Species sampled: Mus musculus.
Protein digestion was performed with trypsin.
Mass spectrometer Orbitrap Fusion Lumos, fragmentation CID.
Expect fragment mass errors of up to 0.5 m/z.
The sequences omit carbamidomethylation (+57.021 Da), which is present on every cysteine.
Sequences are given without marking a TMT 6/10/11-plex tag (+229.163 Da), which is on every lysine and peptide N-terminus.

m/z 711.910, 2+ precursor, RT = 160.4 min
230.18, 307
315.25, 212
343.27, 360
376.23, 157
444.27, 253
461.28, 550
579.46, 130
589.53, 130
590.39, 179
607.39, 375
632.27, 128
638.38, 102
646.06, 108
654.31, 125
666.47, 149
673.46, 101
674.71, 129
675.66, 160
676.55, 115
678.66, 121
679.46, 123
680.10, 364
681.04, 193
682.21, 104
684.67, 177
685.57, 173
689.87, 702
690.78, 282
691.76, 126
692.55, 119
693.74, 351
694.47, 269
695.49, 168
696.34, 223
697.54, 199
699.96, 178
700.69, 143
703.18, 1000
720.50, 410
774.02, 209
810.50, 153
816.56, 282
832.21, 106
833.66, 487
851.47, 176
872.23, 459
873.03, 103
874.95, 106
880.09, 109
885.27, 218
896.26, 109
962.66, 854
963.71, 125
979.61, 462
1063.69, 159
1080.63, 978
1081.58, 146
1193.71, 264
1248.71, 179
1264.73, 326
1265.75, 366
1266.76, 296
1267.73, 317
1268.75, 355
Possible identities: {"LTYLLETQGR": "99%"}
PTMs: only the fixed ones; Molecular formula: C61[13C]4H108N15[15N]O19; Calculated monoisotopic mass: 1421.8081 Da; Backbone bonds with an ion: 8 of 9; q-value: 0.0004; Protein match: Sialoadhesin (Siglec1, Q62230); Position in protein: 1173-1182; Taxon: Mus musculus; Order not shown by the fragments: Q8-G9
Interpreted peaks:
y4: 461.28
y5: 590.39
y7: 816.56
y8: 979.61
y9: 1080.63
b1: 343.27
b3: 607.39
b4: 720.50
b5: 833.66
b6: 962.66
b7: 1063.69
b9: 1248.71
a1: 315.25
a3: 579.46
b2 or y4-NH3: 444.27
precursor-H2O^2+: 703.18
b6 isotope: 963.71
y9 isotope: 1081.58